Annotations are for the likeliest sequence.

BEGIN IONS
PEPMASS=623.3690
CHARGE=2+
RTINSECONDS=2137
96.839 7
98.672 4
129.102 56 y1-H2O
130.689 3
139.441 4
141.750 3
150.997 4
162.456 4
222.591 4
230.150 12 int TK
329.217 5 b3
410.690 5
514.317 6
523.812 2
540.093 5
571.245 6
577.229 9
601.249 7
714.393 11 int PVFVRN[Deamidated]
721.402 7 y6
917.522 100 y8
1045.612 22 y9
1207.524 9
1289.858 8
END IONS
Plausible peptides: {"VTKPVFVRN[Deamidated]GK": 0.55, "something unlisted": 0.45}
Precursor neutral mass: 1244.723 Da

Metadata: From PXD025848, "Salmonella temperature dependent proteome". Sampled organism(s): Salmonella enterica subsp. enterica serovar Typhimurium str. 14028S. The sample: strain: 14028s (NCTC 12023); genotype: wild type; material: whole cell lysate; treatment: growth temperature 20 °C; medium: LB medium. Proteolysis was carried out with trypsin. The instrument was Q Exactive.